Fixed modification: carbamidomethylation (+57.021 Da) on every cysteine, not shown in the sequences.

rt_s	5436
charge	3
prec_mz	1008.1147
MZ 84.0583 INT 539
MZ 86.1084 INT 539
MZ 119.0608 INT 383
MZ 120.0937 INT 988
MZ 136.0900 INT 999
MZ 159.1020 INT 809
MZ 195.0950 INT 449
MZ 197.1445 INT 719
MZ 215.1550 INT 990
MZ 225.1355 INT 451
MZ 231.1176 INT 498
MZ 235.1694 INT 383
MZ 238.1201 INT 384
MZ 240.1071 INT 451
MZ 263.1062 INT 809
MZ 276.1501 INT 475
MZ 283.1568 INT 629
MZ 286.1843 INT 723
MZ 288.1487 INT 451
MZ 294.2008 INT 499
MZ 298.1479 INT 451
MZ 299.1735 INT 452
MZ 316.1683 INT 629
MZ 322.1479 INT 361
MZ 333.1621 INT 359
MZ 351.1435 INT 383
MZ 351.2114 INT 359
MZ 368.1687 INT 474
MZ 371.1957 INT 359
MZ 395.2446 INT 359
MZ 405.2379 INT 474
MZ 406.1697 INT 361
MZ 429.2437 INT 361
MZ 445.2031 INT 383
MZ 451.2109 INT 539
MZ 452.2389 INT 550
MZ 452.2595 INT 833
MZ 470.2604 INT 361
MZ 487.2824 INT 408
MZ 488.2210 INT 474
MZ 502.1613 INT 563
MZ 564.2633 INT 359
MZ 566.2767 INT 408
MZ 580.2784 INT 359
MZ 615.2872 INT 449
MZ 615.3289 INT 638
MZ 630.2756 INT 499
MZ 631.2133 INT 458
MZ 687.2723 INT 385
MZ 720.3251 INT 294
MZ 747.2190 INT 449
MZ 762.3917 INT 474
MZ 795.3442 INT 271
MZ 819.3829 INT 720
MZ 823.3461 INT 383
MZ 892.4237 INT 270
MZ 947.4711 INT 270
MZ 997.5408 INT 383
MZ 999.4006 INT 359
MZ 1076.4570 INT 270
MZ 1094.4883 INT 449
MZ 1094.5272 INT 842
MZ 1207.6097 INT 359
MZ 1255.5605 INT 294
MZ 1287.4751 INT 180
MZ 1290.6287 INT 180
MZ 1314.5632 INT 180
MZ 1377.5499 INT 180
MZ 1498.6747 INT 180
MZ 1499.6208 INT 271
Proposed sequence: FDVTEQEQM[+15.9949]DWVYQLFQGFYGTFK [90%]
Elemental formula: C142H192N30O42S; Error: -10.2 ppm; Intensity explained: 19%; Cleavages seen: 11 of 23
Peak identities: 395.2446: y3 | 452.2595: y4 | 615.3289: y5 | 762.3917: y6 | 819.3829: y7 | 947.4711: y8 | 1094.5272: y9 | 1207.6097: y10 | 892.4237: y14²⁺ | 263.1062: b2 | 720.3251: b6 | 445.2031: b4-H2O

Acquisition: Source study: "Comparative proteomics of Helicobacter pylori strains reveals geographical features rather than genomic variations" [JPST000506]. Sample conditions: organism: Helicobacter pylori. Enzymatic digestion was performed using trypsin.